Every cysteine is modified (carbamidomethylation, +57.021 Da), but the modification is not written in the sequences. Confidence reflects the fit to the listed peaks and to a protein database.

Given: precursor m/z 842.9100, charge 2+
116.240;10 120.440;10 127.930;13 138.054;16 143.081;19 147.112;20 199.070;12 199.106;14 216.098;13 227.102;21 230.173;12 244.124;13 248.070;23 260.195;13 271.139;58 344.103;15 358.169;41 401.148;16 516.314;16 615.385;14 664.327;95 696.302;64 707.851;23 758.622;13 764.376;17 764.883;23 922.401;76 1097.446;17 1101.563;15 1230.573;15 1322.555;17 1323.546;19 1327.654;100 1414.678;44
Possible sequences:
#1 AAQSPENNEEVQQLK | high
Mods: none
Chemical formula: C69H113N21O28
Monoisotopic mass: 1683.8064 Da
Precursor mass error: -0.6 ppm
Share of listed intensity explained: 57%
Cleavages seen: 9 of 14
From protein: Putative kinesin heavy chain (TGGT1_273560, S7V3F2)
Position in protein: 486-500
Organism: Toxoplasma gondii
Precursor neutral mass: 1683.805 Da
Stretches of unproven order: N7-E10
Peak assignments:
143.08	b(2)
147.11	y(1)
199.11	internal PE-CO
216.10	internal QS
227.10	internal PE
260.20	y(2)
271.14	b(3)
358.17	b(4)
516.31	y(4)
615.39	y(5)
664.33	y(11)++
707.85	y(12)++
1101.56	y(9)
1230.57	y(10)
1327.65	y(11)
1414.68	y(12)

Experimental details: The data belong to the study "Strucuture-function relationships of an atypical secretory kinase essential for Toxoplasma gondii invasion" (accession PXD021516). The origin of the sample is Toxoplasma gondii GT1. The protease here was trypsin. Instrument = Q Exactive Plus.